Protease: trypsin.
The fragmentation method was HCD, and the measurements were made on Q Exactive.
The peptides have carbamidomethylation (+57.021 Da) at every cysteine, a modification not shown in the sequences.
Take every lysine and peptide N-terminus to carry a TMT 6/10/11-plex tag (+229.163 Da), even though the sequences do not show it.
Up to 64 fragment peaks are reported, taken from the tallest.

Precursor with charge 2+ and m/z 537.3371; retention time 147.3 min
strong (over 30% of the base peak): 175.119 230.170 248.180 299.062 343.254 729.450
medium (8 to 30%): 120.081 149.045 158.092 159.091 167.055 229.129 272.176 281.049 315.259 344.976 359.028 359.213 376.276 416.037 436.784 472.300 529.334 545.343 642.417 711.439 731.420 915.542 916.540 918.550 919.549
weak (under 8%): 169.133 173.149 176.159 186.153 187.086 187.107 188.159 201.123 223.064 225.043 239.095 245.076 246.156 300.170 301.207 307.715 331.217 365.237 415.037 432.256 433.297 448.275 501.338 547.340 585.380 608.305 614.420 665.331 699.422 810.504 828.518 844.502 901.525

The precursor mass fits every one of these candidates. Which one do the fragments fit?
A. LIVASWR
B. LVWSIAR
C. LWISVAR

Answer: C, LWISVAR. The b and y ions that match come to 3 for A, 5 for B and 10 for C.

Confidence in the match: almost certain
Explained peaks: [(158.09, "y(1)-NH3"), (159.09, "imm W"), (175.12, "y(1)"), (229.13, "y(2)-NH3"), (230.17, "tag ion"), (246.16, "y(2)"), (315.26, "a(1)"), (343.25, "b(1)"), (432.26, "y(4)"), (501.34, "a(2)"), (529.33, "b(2)"), (545.34, "y(5)"), (614.42, "a(3)"), (642.42, "b(3)"), (711.44, "b(4)-H2O"), (729.45, "b(4)"), (731.42, "y(6)"), (810.50, "b(5)-H2O"), (828.52, "b(5)")]